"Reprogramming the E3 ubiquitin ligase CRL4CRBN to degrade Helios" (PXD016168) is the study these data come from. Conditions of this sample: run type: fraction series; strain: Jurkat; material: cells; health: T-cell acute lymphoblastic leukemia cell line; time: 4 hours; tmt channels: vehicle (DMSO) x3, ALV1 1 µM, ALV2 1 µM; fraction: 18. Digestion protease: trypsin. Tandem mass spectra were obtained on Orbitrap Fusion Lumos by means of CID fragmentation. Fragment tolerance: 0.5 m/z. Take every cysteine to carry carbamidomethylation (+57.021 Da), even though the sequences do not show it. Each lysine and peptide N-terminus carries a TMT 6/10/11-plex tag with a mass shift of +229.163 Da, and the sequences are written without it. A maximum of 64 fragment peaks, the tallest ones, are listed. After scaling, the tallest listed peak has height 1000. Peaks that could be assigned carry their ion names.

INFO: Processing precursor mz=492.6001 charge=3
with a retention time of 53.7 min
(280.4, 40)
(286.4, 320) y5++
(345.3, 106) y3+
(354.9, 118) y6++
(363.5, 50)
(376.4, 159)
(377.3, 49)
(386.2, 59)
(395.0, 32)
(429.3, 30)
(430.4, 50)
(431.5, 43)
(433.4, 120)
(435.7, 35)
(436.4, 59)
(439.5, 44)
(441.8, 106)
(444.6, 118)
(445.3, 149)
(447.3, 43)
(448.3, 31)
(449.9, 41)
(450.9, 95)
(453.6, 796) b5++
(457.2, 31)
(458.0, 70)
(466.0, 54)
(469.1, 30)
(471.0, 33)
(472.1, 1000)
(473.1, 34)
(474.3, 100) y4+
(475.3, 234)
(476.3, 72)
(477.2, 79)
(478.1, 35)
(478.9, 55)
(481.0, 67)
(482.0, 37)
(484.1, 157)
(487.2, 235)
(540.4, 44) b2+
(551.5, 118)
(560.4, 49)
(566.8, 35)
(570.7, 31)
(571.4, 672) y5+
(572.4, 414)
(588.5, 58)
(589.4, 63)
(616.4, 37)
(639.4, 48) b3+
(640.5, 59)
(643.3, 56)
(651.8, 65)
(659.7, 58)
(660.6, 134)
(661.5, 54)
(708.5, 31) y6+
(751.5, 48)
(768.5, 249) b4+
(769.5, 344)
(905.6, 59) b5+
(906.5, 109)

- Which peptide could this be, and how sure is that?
  FYVEHPEVAR
P(correct): 0.99
Close rivals: n/a

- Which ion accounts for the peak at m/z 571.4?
  That's y5+ at m/z 571.4, in other words the last 5 residues (PEVAR), charge 1+.